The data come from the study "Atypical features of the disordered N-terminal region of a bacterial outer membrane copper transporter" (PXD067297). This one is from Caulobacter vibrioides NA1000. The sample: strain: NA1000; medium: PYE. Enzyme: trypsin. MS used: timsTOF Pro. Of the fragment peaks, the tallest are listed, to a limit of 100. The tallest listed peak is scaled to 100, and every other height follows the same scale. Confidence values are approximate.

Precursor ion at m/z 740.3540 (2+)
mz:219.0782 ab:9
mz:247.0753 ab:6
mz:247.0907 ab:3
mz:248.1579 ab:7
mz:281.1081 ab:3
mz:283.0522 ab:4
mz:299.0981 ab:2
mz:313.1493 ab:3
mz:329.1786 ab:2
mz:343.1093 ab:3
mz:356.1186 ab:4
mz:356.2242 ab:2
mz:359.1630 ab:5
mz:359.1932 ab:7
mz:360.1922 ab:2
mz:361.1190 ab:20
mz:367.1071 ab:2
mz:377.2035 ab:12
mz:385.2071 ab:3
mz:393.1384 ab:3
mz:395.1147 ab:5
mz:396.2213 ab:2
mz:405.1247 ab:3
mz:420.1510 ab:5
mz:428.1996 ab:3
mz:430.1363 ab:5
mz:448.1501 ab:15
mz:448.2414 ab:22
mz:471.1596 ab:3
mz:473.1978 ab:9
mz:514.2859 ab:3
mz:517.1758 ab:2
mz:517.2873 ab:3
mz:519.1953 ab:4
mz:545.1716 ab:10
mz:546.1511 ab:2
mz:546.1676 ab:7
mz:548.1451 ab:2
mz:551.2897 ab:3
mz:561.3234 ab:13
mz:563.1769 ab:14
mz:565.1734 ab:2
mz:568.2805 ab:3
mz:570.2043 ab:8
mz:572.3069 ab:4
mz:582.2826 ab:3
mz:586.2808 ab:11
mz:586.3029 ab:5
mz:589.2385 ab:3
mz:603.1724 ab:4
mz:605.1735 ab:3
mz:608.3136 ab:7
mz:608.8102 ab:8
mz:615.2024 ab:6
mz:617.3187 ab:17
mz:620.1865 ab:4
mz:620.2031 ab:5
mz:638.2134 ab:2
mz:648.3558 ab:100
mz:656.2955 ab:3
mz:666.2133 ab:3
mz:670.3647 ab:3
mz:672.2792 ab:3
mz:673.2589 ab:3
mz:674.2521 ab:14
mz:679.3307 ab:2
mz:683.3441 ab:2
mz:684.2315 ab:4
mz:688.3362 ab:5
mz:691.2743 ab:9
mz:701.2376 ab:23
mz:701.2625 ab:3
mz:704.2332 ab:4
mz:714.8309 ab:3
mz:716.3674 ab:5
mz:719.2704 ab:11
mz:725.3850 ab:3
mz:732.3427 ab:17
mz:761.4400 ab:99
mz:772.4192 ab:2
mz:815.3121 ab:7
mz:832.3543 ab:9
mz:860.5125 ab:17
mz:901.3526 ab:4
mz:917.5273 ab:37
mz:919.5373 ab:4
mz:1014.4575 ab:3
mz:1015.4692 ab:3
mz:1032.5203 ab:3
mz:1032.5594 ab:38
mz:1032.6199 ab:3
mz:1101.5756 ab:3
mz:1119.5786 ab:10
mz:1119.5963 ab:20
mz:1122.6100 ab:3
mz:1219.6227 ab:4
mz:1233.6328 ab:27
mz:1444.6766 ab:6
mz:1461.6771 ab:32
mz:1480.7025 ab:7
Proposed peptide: DMNSDGVISLAETK, probability 99%
Calculated monoisotopic mass: 1478.6923 Da; Precursor error: +0.8 ppm; Source protein: TonB-dependent receptor (CCNA_03248, A0A0H3CB68); Protein positions: 553-566; Measured neutral mass: 1478.693 Da
Fragment matches: {"a2": 219.0782, "b2": 247.0753, "y2": 248.1579, "b3-H2O": 343.1093, "y3-H2O": 359.1932, "b3": 361.1190, "y3": 377.2035, "internal DGVI": 385.2071, "b4-H2O": 430.1363, "b4": 448.1501, "y4": 448.2414, "b5-H2O": 545.1716, "b5-NH3": 546.1511, "y11-H2O++": 551.2897, "y5": 561.3234, "b5": 563.1769, "b6-NH3": 603.1724, "y12-H2O++": 608.3136, "y12-NH3++": 608.8102, "y12++": 617.3187, "b6": 620.2031, "y6": 648.3558, "a7": 691.2743, "b7-H2O": 701.2625, "b7": 719.2704, "y7": 761.4400, "b8-NH3": 815.3121, "b8": 832.3543, "y8": 860.5125, "y9": 917.5273, "b10-H2O": 1014.4575, "b10-H2O M+1": 1015.4692, "y10": 1032.5594, "y11-H2O": 1101.5756, "y11": 1119.5963, "y12": 1233.6328}